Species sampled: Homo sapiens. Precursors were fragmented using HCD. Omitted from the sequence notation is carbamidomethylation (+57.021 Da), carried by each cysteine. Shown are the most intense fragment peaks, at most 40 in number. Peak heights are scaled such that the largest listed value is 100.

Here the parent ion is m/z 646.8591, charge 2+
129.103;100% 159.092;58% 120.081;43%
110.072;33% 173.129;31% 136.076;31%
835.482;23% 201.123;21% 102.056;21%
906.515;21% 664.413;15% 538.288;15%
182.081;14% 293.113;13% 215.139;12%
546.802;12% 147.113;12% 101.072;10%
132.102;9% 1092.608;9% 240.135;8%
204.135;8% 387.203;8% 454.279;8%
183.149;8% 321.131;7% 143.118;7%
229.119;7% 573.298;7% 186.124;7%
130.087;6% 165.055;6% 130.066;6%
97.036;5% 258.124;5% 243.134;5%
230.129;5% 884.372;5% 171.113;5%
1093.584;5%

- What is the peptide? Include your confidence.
    SLWAGNPLHLGK (0.99)

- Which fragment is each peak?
  110.072 is Imm-H, 129.103 is y1-H2O, 130.087 is y1-NH3, 143.118 is int LG-CO, 147.113 is y1, 159.092 is Imm-W, 171.113 is int LG, 173.129 is a2, 186.124 is y2-H2O, 201.123 is b2, 204.135 is y2, 230.129 is int WA-CO, 258.124 is int WA, 387.203 is b3, 454.279 is y4, 538.288 is y10-NH3^2, 546.802 is y10^2, 664.413 is y6, 835.482 is y8, 906.515 is y9

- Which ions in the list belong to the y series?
  y1, y2, y4, y6, y8, y9 and y10.

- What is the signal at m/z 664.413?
  The peak at m/z 664.413 belongs to y6, i.e. the last 6 residues (PLHLGK), charge 1+.

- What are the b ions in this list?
  b2 and b3.

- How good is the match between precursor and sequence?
  By calculation the m/z is 646.8591, which means an error of 0.0 ppm.